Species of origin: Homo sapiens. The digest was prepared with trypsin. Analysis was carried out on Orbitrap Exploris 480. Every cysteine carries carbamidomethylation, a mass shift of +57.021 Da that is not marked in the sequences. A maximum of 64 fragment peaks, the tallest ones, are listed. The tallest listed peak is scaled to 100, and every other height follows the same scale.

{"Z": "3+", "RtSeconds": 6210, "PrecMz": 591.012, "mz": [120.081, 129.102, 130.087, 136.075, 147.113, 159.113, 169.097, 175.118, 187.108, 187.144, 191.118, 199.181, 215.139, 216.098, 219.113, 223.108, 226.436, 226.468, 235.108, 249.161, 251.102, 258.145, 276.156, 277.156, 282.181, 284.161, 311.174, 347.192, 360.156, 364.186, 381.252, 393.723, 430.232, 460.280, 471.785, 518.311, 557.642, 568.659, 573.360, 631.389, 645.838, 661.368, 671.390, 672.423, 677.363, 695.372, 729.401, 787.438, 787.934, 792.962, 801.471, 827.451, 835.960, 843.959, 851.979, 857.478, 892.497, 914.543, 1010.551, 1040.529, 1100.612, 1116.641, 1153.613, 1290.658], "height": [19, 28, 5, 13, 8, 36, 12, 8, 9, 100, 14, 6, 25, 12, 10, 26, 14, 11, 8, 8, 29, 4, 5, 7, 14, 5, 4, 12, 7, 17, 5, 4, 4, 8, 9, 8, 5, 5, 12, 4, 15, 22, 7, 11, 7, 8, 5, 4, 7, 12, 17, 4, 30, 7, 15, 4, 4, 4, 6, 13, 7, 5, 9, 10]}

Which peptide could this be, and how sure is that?
SVKDLKDAIEVLIAEK, probability 0.99

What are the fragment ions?
147.113 y1, 276.156 y2, 347.192 y3, 460.280 y4, 573.360 y5, 672.423 y6, 801.471 y7, 914.543 y8, 1100.612 y10, 671.390 y12++, 792.962 y14++, 187.108 b2, 430.232 b4, 393.723 b7++, 857.478 b8, 129.102 y1-H2O, 130.087 y1-NH3, 258.145 y2-H2O, 169.097 b2-H2O, 159.113 a2